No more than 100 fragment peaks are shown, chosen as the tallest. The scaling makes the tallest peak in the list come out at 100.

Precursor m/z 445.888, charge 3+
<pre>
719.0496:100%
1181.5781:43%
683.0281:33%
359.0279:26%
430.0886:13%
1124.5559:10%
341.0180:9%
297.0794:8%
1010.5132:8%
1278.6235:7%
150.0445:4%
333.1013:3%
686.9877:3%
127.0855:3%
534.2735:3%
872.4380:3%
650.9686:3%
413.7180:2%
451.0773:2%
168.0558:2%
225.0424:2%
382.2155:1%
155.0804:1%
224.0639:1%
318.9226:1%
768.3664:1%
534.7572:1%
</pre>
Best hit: GPGGGPGAGGDRPQR [90%]
Calculated monoisotopic mass: 1334.6440 Da | Cleavages seen: 5 of 14 | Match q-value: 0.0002 | Protein match: LD07162p (vig, Q9V426) | Residues: 193-207 | Taxon: Drosophila melanogaster | Precursor neutral mass: 1334.642 Da | Order not shown by the fragments: P6-R15
Fragment annotation:
m/z 127.0855: a2
m/z 155.0804: b2
m/z 534.2735: y11++
m/z 768.3664: y7-NH3
m/z 1010.5132: y10
m/z 1124.5559: y12
m/z 1181.5781: y13
m/z 1278.6235: y14

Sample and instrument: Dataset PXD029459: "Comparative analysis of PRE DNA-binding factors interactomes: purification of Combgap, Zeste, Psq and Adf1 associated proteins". In terms of species, the sample is from Drosophila melanogaster. Sample conditions: strain: S2 cells; material: nuclear extract; extract: immunoprecipitation eluate. Proteolysis was carried out with trypsin. Which instrument? Orbitrap Fusion Lumos.